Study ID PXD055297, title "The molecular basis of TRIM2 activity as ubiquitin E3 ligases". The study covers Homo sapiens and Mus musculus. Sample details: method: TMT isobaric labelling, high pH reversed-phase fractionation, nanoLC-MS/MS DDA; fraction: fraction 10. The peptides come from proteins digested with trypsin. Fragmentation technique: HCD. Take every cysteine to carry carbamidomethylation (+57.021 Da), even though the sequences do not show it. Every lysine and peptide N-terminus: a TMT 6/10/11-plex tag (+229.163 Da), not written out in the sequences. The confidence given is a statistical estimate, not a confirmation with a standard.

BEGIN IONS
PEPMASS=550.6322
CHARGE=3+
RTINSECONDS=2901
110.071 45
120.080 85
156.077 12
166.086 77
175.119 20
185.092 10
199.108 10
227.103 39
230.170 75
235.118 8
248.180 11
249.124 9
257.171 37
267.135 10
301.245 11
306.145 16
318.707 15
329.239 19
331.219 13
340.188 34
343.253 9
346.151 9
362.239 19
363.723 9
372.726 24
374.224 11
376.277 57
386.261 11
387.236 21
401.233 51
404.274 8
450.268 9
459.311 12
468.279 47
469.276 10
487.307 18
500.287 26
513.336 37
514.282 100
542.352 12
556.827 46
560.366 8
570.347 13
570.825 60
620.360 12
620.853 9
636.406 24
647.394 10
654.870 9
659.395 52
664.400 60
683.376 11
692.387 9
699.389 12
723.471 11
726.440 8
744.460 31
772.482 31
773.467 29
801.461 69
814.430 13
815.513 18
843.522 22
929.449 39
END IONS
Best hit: THPVHPELVSGTF [99%]
Elemental formula: C73[13C]4H117N18[15N]O21
Theoretical neutral mass: 1648.8776 Da
Share of listed intensity explained: 55%
Bond coverage: 9 of 12
Neutral mass: 1648.875 Da
Specificity: one end was not made by the enzyme
Fragment matches:
514.28: b7^2+
120.08: imm(F)
166.09: y1
230.17: intact tag
801.46: b5
664.40: b4
570.83: b8^2+
401.23: b5^2+
468.28: b2
110.07: imm(H)
227.10: internal PE
340.19: internal PEL
773.47: a5
636.41: a4
306.15: y3-H2O
331.22: b1
620.36: b9^2+
683.38: b11-H2O^2+
267.14: y2
199.11: internal PE-CO
654.87: b10-H2O^2+
692.39: b11^2+
249.12: y2-H2O
450.27: b2-H2O
235.12: internal HP